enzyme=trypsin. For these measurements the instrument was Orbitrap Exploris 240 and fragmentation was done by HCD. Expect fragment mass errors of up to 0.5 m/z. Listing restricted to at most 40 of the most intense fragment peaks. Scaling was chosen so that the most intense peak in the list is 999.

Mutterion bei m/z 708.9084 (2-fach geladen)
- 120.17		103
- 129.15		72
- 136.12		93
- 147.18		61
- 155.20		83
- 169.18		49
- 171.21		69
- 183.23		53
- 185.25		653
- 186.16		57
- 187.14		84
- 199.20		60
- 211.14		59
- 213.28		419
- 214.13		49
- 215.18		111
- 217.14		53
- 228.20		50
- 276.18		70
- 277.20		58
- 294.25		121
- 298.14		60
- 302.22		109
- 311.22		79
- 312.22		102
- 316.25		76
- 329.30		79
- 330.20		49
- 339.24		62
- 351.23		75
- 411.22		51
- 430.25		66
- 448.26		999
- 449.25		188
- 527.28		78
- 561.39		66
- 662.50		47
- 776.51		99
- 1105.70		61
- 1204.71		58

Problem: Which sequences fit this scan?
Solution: LVVDTLNTIPGFK
ID confidence: 0.99

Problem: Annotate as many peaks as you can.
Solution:
Imm-F 120.17
y1-H2O 129.15
y1 147.18
a2 185.25
b2 213.28
y2-H2O 276.18
y2 or b3-H2O 294.25
b3 312.22
y3 351.23
y4-H2O 430.25
y4 448.26
y4 iso1 449.25
y5 561.39
y6 662.50
y7 776.51
y11 1204.71

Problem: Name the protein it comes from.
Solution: alanine transaminase (409196, A0A7M7GL01), residues 439 to 451.

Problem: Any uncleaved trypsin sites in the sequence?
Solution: None.

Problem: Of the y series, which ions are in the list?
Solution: y1, y3, y4, y5, y6, y7 and y11.

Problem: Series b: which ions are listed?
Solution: b2 and b3.